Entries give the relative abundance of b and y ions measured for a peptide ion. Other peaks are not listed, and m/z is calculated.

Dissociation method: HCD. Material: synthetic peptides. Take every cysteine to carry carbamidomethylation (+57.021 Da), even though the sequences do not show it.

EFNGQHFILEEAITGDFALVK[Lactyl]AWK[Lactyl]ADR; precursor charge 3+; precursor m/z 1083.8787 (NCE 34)
175.119  8608 = y1;
290.146  1893 = y2;
357.154  3696 = b6(2+);
361.183  4722 = y3;
561.299  5977 = y4;
747.378  7070 = y5;
818.416  7407 = y6;
860.369  3066 = b7;
973.453  2751 = b8;
1018.532  10000 = y7;
1086.537  3118 = b9;
1117.600  5352 = y8;
1230.684  5142 = y9;
1301.721  3433 = y10;
1344.622  3379 = b11;
1415.659  3162 = b12;
1620.838  2341 = y13

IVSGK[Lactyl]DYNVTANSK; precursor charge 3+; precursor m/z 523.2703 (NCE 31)
147.113  10000 = y1;
213.160  3149 = b2;
234.145  2686 = y2;
300.192  505 = b3;
310.174  208 = y6(2+);
348.188  1110 = y3;
367.196  403 = y7(2+);
419.225  3213 = y4;
475.235  1340 = b8(2+);
520.273  7188 = y5;
524.769  4690 = b9(2+);
557.329  562 = b5;
575.293  158 = b10(2+);
619.341  2883 = y6;
672.356  1228 = b6;
711.349  652 = b13(2+);
733.384  1272 = y7;
835.420  551 = b7;
896.447  160 = y8;
949.463  681 = b8;
1011.474  222 = y9

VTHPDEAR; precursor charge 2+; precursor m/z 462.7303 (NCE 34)
175.119  10000 = y1;
201.123  1393 = b2;
246.156  1166 = y2;
294.143  497 = y5(2+);
338.182  1240 = b3;
375.199  637 = y3

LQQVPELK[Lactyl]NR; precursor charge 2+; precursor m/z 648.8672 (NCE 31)
175.119  729 = y1;
242.150  3853 = b2;
289.162  180 = y2;
370.208  3757 = b3;
414.732  927 = y6(2+);
464.267  138 = y7(2+);
469.277  533 = b4;
489.278  294 = y3;
602.362  556 = y4;
731.405  226 = y5;
828.457  10000 = y6;
927.526  1130 = y7;
1055.584  2415 = y8;
1122.615  10 = b9

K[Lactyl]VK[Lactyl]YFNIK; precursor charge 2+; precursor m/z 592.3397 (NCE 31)
147.113  6577 = y1;
260.197  2927 = y2;
261.158  830 = y4(2+);
300.192  3545 = b2;
374.240  1926 = y3;
492.282  773 = y7(2+);
500.308  3450 = b3;
521.308  2668 = y4;
663.371  1063 = b4;
684.372  4983 = y5;
810.440  1000 = b5;
884.488  10000 = y6;
983.556  1768 = y7;
1037.567  251 = b7

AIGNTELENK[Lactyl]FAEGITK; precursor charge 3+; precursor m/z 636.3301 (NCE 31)
147.113  4900 = y1;
185.128  3809 = b2;
242.150  794 = b3;
248.160  3889 = y2;
274.158  399 = y5(2+);
309.676  328 = y6(2+);
356.193  877 = b4;
418.266  2069 = y4;
540.290  379 = y9(2+);
547.309  2307 = y5;
586.283  569 = b6;
618.346  10000 = y6;
661.354  495 = y11(2+);
699.367  352 = b7;
765.414  5952 = y7;
828.410  1560 = b8;
830.415  207 = b15(2+);
880.939  331 = b16(2+);
942.453  1035 = b9;
965.530  1428 = y8;
1079.573  97 = y9;
1142.569  91 = b10;
1208.616  508 = y10;
1321.700  319 = y11

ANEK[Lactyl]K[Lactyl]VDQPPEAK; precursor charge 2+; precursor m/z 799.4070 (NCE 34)
147.113  1234 = y1;
186.087  1409 = b2;
218.150  1627 = y2;
315.130  1144 = b3;
347.193  280 = y3;
444.245  1693 = y4;
515.246  1603 = b4;
541.298  10000 = y5;
669.357  1375 = y6;
715.362  637 = b5;
726.354  285 = b12(2+);
784.384  2639 = y7;
814.430  328 = b6;
883.452  3201 = y8;
1083.568  2749 = y9;
1283.684  596 = y10